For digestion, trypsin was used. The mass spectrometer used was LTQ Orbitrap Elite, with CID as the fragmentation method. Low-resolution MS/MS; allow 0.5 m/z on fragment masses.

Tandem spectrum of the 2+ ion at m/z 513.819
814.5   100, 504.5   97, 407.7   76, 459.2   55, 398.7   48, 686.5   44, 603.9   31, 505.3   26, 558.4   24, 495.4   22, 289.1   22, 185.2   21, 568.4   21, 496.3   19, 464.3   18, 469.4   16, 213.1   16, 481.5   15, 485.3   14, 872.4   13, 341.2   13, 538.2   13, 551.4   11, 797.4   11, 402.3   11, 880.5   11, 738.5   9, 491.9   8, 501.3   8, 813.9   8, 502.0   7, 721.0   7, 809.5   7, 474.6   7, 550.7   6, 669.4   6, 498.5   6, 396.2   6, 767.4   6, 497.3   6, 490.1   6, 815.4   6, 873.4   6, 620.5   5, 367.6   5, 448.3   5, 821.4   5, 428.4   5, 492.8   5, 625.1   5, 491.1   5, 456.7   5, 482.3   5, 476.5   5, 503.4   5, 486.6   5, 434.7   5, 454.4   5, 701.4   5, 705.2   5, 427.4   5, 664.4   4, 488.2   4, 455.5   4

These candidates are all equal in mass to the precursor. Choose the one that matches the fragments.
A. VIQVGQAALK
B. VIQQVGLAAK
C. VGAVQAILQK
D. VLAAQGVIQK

Choice B, VIQQVGLAAK.

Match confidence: 99%
Marked peaks:
185.2	a2
213.1	b2
289.1	y3
341.2	b3
402.3	y4
407.7	y8(2+)
459.2	y5
464.3	y9(2+)
469.4	b4
504.5	precursor-H2O(2+)
551.4	b5-NH3
558.4	y6
568.4	b5
669.4	y7-NH3
686.5	y7
738.5	b7
797.4	y8-NH3
809.5	b8
814.5	y8
815.4	y8 isotope
880.5	b9